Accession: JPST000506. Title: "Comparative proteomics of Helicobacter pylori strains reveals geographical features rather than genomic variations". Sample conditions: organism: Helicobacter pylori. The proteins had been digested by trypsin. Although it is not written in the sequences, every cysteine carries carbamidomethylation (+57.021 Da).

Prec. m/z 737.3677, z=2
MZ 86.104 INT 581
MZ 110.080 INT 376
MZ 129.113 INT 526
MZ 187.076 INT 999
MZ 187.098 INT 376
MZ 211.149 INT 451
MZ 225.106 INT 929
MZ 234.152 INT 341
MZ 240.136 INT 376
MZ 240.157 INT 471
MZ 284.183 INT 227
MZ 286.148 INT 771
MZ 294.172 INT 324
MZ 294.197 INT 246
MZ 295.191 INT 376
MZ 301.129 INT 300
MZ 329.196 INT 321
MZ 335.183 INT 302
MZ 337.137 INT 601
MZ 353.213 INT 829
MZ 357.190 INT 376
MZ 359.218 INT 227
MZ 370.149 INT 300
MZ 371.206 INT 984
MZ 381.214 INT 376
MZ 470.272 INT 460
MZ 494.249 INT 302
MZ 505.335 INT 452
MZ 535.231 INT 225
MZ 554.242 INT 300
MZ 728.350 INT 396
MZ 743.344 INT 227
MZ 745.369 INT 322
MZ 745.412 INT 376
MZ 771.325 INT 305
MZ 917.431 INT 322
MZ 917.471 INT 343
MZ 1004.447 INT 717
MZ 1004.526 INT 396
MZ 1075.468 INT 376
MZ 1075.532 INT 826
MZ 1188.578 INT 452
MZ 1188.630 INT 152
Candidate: EGVIASGDQFVHSK (high)
Molecular formula: C64H100N18O22 | Monoisotopic mass: 1472.7260 Da | Explained intensity: 20% | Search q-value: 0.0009 | Taxon: Helicobacter pylori | Stretches of unproven order: E1-V3, A5-S6, G7-D8, Q9-F10, H12-K14
Peak identities:
  371.206 y3
  381.214 b4-18
  470.272 y4
  745.412 y6
  917.431 y8
  1075.532 y10
  1188.578 y11